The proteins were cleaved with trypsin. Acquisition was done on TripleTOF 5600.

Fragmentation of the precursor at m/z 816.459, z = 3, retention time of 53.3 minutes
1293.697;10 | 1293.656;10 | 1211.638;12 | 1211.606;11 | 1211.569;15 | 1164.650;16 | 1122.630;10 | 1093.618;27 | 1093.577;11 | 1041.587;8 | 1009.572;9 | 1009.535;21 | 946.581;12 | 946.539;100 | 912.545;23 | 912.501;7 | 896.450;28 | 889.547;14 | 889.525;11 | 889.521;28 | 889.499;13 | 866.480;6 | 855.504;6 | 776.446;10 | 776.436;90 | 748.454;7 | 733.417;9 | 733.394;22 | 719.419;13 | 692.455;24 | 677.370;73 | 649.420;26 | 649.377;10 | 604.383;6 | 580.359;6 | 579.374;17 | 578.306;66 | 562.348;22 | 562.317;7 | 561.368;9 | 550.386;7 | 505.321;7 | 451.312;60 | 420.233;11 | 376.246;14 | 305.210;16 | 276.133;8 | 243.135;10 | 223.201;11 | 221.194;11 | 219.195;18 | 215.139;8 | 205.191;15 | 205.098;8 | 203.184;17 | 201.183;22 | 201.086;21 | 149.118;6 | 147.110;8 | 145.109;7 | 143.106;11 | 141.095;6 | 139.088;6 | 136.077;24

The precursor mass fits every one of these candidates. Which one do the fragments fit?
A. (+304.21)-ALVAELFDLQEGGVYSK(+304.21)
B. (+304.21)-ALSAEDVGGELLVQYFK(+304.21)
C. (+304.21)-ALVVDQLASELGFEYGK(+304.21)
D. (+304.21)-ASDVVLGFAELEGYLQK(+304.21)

D, that is, (+304.21)-ASDVVLGFAELEGYLQK(+304.21). b and y ions matched to peaks: 2 for A, 4 for B, 2 for C and 14 for D.

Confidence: 0.99
Fragment assignments:
y1 +K(+304.21): 451.312
y2 +Q: 579.374
y3 +L: 692.455
y5 +GY: 912.545
y6 +E: 1041.587
b1 +(+304.21)-A: 376.246
b3 +SD: 578.306
b4 +V: 677.370
b5 +V: 776.446
b6 +L: 889.525
b7 +G: 946.539
b8 +F: 1093.618
b9 +A: 1164.650
b10 +E: 1293.697
y2-17: 562.348
a4: 649.377
int(AE): 201.086
int(GF): 205.098
int(GFA): 276.133
imm Y: 136.077
intact tag: 305.210